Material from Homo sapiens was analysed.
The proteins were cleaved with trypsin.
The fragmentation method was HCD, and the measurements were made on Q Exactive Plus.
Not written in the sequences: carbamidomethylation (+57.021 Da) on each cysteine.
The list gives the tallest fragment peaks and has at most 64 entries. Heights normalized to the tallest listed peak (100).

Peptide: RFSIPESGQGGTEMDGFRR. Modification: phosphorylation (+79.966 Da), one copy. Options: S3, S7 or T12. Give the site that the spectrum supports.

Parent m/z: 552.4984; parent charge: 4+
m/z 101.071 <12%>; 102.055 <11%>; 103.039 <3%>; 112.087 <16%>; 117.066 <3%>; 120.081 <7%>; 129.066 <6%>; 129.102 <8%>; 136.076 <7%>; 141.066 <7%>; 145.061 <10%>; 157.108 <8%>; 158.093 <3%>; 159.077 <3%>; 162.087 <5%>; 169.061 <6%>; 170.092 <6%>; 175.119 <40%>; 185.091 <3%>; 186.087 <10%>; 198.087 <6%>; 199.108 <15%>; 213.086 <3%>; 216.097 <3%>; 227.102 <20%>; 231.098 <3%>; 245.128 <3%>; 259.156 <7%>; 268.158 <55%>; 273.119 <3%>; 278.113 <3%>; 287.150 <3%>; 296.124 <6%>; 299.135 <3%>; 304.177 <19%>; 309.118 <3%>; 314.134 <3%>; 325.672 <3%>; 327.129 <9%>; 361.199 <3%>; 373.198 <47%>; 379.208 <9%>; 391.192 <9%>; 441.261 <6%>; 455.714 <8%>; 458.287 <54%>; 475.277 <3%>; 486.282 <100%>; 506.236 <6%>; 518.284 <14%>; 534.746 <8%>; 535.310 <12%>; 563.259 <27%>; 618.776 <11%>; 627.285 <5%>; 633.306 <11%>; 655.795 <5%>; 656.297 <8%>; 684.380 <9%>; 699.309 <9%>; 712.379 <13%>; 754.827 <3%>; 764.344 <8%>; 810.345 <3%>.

The modification resides on S3; written in full, RFS(ph)IPESGQGGTEMDGFRR. What is seen for y13++ at 699.309 and b6 at 810.345 fits S3 and does not fit S7. Localization to S3 is in line with y9++ at 534.746, y10++ at 563.259 and y13++ at 699.309; localization to T12 is not.

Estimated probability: 99%
Annotated peaks: imm. Q 101.071, imm. E 102.055, imm. R-NH3 112.087, int(SG-CO) 117.066, imm. F 120.081, int(GT-H2O) 141.066, int(SG) 145.061, y1-H2O 157.108, y1-NH3 158.093, int(GT) 159.077, y1 175.119, int(GQ) 186.087, int(GGT-H2O) 198.087, int(PE-CO) 199.108, int(TE-H2O) 213.086, int(GGT) 216.097, int(PE) 227.102, int(TE) 231.098, y4++ 268.158, int(SGQ) 273.119, b2-NH3 287.150, int(PES-H2O) 296.124, b2 304.177, int(PES) 314.134, y5++ 325.672, int(GFR) 361.199, b3-H3PO4 373.198, y6++ 391.192, y7++ 455.714, b4-H3PO4 486.282, y8++ 506.236, y4-NH3 518.284, y9++ 534.746, y4 535.310, y10++ 563.259, y11-NH3++ 618.776, y11++ 627.285, y5-NH3 633.306, y12++ 655.795, y12++ M+1 656.297, y13++ 699.309, b6-H3PO4 712.379, y14-H2O++ 754.827, y6-NH3 764.344, b6 810.345